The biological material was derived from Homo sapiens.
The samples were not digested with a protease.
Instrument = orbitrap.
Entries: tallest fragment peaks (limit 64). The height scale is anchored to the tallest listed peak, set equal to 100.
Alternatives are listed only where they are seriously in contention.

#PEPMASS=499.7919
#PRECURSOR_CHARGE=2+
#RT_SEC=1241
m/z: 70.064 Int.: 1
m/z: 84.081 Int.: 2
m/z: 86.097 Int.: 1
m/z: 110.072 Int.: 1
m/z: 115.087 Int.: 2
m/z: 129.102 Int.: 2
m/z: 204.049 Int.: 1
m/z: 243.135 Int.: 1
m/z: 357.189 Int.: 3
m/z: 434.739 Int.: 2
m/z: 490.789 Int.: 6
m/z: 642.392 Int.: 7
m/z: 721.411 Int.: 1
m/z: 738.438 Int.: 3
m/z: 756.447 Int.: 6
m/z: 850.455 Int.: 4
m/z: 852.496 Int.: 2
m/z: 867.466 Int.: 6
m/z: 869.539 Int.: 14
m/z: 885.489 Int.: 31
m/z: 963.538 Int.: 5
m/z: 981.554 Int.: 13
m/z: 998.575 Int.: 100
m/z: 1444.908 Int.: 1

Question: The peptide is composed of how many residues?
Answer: The peptide is 8 residues long.

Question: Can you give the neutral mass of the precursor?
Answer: 997.569 Da. Working: subtract the proton mass 1.00728 from the m/z, then multiply by 2.

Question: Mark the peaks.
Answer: imm(P) at 70.064, imm(K-NH3) at 84.081, imm(L/I) at 86.097, y2-H2O at 243.135, b3 at 357.189, p-H2O++ at 490.789, y5 at 642.392, b6-NH3 at 721.411, b6 at 738.438, b7-NH3 at 850.455, y7-NH3 at 852.496, b7 at 867.466, y7 at 869.539, p at 998.575

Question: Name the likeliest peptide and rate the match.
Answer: EARPKREL
Certainty: 99%

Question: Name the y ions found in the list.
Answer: y5 and y7.

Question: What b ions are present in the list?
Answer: b3, b6 and b7.

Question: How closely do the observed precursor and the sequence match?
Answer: A theoretical m/z of 499.7907 puts the error at +2.4 ppm.

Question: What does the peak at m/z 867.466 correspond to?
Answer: The ion b7 gives the peak at m/z 867.466; it corresponds to the first 7 residues (EARPKRE), charge 1+.